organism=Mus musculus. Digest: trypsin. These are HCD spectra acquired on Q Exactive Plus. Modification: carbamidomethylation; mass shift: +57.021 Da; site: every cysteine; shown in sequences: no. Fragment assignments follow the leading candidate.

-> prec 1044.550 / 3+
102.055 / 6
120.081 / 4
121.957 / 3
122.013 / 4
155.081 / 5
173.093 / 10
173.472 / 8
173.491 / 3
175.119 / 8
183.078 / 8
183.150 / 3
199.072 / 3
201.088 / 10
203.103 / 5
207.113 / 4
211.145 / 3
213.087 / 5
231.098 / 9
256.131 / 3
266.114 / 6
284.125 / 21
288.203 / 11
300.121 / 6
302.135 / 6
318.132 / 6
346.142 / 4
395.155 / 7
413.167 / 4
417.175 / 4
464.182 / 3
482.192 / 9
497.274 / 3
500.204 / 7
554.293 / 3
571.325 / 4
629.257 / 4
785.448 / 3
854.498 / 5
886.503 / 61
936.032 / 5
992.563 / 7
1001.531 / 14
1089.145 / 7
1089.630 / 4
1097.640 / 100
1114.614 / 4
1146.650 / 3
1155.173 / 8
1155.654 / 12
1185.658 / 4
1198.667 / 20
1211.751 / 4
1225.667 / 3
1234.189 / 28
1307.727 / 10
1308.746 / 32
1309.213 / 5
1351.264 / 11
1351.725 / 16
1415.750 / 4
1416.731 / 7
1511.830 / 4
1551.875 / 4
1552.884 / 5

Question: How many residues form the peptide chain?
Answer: It has 28 residues.

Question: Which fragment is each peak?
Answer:
175.119,y1
288.203,y2
571.325,y5
785.448,y6
886.503,y7
1001.531,y8
1114.614,y9
1185.658,y10
1551.875,y14
854.498,y15++
936.032,y16++
992.563,y17++
1097.640,y19++
1198.667,y21++
1234.189,y22++
1307.727,y23++
1415.750,y25++
201.088,b2
302.135,b3
497.274,y4-NH3
554.293,y5-NH3
1146.650,y20-NH3++
1225.667,y22-NH3++
183.078,b2-H2O
284.125,b3-H2O
413.167,b4-H2O
500.204,b5-H2O
102.055,a1
173.093,a2
155.081,internal-GP
183.150,internal-PI-CO
203.103,internal-TE-CO
211.145,internal-PI
213.087,internal-DP
231.098,internal-TE
300.121,internal-SDP
318.132,internal-TES
120.081,F immonium
1552.884,y14 iso1

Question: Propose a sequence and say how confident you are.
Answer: EATESFASDPILYRPVAVALDTK(+86.04)GPEIR (90%)